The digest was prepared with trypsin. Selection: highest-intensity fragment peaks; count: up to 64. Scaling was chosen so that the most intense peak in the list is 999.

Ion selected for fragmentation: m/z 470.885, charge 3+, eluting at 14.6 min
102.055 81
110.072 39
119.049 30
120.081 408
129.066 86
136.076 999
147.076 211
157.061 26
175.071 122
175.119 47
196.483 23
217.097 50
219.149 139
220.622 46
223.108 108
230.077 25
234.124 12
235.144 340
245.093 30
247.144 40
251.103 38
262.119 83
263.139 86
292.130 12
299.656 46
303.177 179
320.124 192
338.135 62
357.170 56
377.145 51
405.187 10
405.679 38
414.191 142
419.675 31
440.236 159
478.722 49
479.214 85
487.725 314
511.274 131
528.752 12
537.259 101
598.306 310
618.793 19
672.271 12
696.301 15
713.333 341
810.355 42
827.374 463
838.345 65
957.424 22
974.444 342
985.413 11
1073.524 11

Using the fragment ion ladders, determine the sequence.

The 3+ precursor at m/z 470.885 corresponds to a neutral mass of 1409.633 Da.

Starting from water plus a proton (19.018), the y series reads from the C-terminus:
y1 175.119: +156.101 = R
y? 303.177: +128.058 = a gap, perhaps Q, or A + G
y? 440.236: +137.059 = H
y? 511.274: +71.038 = A
y? 598.306: +87.032 = S
y? 713.333: +115.027 = D
y? 827.374: +114.041 = N
y? 974.444: +147.070 = F
Last y ion to MH+: 436.20 = a gap of unknown composition

b ions: N-terminus first, starting mass one proton (1.007):
b2 175.071: +174.064 = a gap consistent with S + S
b3 338.135: +163.064 = Y

The complement of y 974.444 lies 99.07 from b 338.135: V

These steps get as far as (174.064 Da)YVFNDSAH(128.058 Da)R, leaving the gaps open.

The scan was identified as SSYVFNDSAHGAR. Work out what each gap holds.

- SS: calculated 174.064, observed 174.064
- GA: calculated 128.059, observed 128.058
Calculated mass 1409.632 Da; observed 1409.633 Da.

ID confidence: almost certain
Peak identities: 110.072 H immonium, 120.081 F immonium, 129.066 GA internal, 136.076 Y immonium, 147.076 a2, 157.061 b2-H2O, 175.071 b2, 175.119 y1, 219.149 VF-CO internal, 220.622 y4^2, 223.108 SY-CO internal, 230.077 ND internal, 234.124 FN-CO internal, 235.144 YV-CO internal, 247.144 VF internal, 251.103 SY internal, 262.119 FN internal, 263.139 YV internal, 299.656 y6^2, 303.177 y3, 320.124 b3-H2O, 338.135 b3, 357.170 y7^2, 377.145 FND internal, 405.187 y8-H2O^2, 405.679 y8-NH3^2, 414.191 y8^2, 440.236 y4, 478.722 y9-H2O^2, 479.214 y9-NH3^2, 487.725 y9^2, 511.274 y5, 528.752 y10-NH3^2, 537.259 y10^2, 598.306 y6, 618.793 y11^2, 696.301 y7-NH3, 713.333 y7, 810.355 y8-NH3, 827.374 y8, 957.424 y9-NH3, 974.444 y9